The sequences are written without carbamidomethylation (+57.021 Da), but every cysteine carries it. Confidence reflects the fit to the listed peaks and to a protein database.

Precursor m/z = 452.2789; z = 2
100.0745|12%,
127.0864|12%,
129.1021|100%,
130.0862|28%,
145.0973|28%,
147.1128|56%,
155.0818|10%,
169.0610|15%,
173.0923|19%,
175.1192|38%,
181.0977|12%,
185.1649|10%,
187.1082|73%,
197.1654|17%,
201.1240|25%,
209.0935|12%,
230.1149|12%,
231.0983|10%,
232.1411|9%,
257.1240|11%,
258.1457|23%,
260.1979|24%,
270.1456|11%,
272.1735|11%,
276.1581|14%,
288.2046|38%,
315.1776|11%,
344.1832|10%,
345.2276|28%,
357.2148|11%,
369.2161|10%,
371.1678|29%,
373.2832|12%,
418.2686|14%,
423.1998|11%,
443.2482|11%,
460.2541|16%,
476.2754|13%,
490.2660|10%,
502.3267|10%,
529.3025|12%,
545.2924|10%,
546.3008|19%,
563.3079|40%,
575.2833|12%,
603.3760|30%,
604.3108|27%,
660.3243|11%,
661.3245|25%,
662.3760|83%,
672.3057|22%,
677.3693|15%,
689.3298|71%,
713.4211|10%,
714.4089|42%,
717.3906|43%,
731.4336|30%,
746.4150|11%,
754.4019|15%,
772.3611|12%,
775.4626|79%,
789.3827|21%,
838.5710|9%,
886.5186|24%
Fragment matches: 147.11 (y1); 276.16 (y2); 476.28 (y4); 563.31 (y5); 662.38 (y6); 775.46 (y7); 129.10 (y1-H2O); 130.09 (y1-NH3); 258.15 (y2-H2O); 545.29 (y5-H2O)
Potential peptides: {"KLVSSLEK": "99%"}
Elemental formula: C40H74N10O13; Mass error: -0.5 ppm; Residues the ladder does not order: S5-L6

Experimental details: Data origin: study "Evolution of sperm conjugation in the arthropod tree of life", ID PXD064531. Sample details: organism: Cuerna striata; material: spermatostyles (pooled from several males); extract: SDS-PAGE gel slice, in-gel tryptic digest; fraction: gel slice 2. The digest was prepared with trypsin. Recorded on Orbitrap Fusion Lumos.